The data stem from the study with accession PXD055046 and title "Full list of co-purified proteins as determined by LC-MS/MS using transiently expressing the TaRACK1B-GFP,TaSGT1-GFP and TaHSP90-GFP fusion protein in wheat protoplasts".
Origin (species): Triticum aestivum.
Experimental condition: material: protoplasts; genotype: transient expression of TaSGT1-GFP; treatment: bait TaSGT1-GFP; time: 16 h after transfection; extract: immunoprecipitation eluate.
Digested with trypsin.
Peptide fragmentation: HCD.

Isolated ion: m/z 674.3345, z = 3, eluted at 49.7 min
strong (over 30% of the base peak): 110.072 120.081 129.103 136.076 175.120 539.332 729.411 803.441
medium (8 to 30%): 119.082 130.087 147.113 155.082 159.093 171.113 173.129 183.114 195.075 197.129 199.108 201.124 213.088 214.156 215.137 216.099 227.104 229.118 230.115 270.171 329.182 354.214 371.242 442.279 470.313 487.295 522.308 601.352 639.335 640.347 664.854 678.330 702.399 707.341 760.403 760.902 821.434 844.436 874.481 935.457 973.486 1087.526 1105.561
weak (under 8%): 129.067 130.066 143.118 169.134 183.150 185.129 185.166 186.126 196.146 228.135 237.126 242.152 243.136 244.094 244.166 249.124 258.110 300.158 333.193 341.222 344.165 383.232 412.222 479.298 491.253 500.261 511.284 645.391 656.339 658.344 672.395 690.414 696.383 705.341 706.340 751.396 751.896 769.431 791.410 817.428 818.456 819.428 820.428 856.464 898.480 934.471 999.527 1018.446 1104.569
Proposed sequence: TQVTVEYLNEDGAMVPVR (confidence 0.99)
Modifications: none
Backbone bonds with an ion: 12 of 17
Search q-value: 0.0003
Species: Triticum aestivum
Fragment annotation: y1 175.12 | y3 371.24 | y3(2+) 186.13 | y4 470.31 | y5 601.35 | y6 672.40 | y7 729.41 | y8 844.44 | y9 973.49 | y10 1087.53 | b2 230.12 | b3 329.18 | b6 658.34 | y3-NH3 354.21 | b2-NH3 213.09 | b4-H2O 412.22 | b5-H2O 511.28 | internal DGA 244.09 | imm. Y 136.08